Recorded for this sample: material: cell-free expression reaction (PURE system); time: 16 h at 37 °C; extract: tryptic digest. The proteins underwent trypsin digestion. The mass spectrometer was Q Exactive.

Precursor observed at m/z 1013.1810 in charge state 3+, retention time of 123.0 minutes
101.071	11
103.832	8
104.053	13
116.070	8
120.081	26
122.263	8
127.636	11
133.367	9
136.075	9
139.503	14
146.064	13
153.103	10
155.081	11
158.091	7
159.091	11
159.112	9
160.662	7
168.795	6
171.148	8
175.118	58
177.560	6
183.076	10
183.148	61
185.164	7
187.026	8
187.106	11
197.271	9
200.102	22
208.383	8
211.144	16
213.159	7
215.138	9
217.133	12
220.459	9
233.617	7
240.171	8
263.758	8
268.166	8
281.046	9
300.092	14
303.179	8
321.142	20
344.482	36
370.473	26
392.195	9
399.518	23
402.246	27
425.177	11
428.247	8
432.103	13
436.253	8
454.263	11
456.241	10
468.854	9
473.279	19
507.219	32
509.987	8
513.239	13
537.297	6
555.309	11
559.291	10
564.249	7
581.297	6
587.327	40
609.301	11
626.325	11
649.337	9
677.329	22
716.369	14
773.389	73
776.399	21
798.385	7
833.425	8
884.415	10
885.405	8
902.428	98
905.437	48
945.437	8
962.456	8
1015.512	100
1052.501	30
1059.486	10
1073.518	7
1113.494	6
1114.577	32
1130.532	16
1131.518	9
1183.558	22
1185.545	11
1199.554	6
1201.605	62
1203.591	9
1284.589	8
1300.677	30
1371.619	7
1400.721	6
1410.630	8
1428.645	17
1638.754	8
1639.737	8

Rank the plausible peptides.
  PFFDGLVEFMTSGPIVVSVLEGENAVQR [0.99]

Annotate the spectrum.
101.07 imm Q | 104.05 imm M | 120.08 imm F | 155.08 int GP | 158.09 y1-17 | 159.11 int VS-28 | 175.12 y1 | 183.15 int PI-28 | 185.16 int LV-28 | 187.11 int VS | 211.14 int PI | 213.16 int LV | 217.13 a2 | 268.17 int GPI | 303.18 y2 | 392.20 b3 | 402.25 y3 | 473.28 y4 | 507.22 b4 | 564.25 b5 | 587.33 y5 | 677.33 b6 | 716.37 y6 | 773.39 y7 | 776.40 b7 | 884.42 y8-18 | 885.41 y8-17 | 902.43 y8 | 905.44 b8 | 1015.51 y9 | 1052.50 b9 | 1114.58 y10 | 1183.56 b10 | 1201.61 y11 | 1284.59 b11 | 1300.68 y12 | 1371.62 b12 | 1410.63 b13-18 | 1428.65 b13

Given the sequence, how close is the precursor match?
The calculated m/z is 1013.1828, so the error is -1.8 ppm.